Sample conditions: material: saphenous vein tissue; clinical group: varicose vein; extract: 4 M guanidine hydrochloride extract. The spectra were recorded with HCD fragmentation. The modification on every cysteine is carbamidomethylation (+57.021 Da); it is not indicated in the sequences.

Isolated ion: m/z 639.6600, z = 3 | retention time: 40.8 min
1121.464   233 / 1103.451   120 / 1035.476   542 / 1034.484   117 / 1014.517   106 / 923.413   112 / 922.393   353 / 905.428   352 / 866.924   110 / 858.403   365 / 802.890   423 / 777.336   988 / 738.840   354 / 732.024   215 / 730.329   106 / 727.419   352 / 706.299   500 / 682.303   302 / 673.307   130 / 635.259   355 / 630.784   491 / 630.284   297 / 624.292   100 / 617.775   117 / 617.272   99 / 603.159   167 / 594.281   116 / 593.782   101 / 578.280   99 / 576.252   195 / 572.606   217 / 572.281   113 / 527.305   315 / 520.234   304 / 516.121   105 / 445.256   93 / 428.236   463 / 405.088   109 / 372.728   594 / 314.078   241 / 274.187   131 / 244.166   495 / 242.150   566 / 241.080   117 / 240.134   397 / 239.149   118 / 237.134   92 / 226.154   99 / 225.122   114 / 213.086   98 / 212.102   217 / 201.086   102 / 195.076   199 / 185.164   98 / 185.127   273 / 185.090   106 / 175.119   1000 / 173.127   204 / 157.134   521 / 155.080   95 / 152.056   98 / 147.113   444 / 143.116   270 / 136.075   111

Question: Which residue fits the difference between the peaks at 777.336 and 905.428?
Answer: A gap of 128.092 fits lysine (K), residue mass 128.095.

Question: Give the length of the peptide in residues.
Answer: 17 residues in total.

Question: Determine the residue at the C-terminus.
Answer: Arginine, symbol R.

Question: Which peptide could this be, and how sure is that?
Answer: ALQKLEEAEKAADESER
Match probability: 99%

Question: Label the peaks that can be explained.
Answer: 175.119 -> y1 | 520.234 -> y4 | 635.259 -> y5 | 706.299 -> y6 | 777.336 -> y7 | 905.428 -> y8 | 1034.484 -> y9 | 617.775 -> y11++ | 682.303 -> y12++ | 738.840 -> y13++ | 802.890 -> y14++ | 866.924 -> y15++ | 578.280 -> y15+++ | 185.127 -> b2 | 673.307 -> y12-H2O++ | 730.329 -> y13-NH3++ | 858.403 -> y15-NH3++ | 157.134 -> a2